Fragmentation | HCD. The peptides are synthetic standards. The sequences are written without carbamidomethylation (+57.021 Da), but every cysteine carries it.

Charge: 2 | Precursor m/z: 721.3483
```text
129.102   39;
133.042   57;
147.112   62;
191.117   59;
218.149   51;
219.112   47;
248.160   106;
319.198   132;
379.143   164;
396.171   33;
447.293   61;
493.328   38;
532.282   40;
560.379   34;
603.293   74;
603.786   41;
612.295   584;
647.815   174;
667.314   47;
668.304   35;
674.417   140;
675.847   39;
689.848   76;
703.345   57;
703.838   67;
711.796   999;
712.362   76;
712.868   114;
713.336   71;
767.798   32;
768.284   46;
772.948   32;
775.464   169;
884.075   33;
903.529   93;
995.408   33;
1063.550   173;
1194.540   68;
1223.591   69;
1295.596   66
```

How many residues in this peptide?
Its length is 13 residues.

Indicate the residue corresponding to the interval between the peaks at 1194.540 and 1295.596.
The residue matching the gap of 101.056 is threonine (T), residue mass 101.048.

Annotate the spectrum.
{"129.10": "y1-H2O", "133.04": "imm C(cam)", "147.11": "y1", "191.12": "a2", "219.11": "b2", "248.16": "y2", "319.20": "y3", "379.14": "b3", "447.29": "y4", "532.28": "y10++", "560.38": "y5", "603.29": "y11-H2O++", "603.79": "y11-NH3++", "612.30": "y11++", "647.82": "y12++", "674.42": "y7", "768.28": "b6", "775.46": "y8", "903.53": "y9", "995.41": "b9", "1063.55": "y10", "1194.54": "b11", "1223.59": "y11", "1295.60": "b12"}

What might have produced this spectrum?
FACCQTGGLKATK
Probability: 0.99

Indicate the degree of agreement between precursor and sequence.
Computed m/z 721.3500, giving -2.3 ppm error.

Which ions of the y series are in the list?
y1, y2, y3, y4, y5, y7, y8, y9, y10, y11 and y12.

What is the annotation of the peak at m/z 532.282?
m/z 532.282: y10++, the last 10 residues (CQTGGLKATK), charge 2+.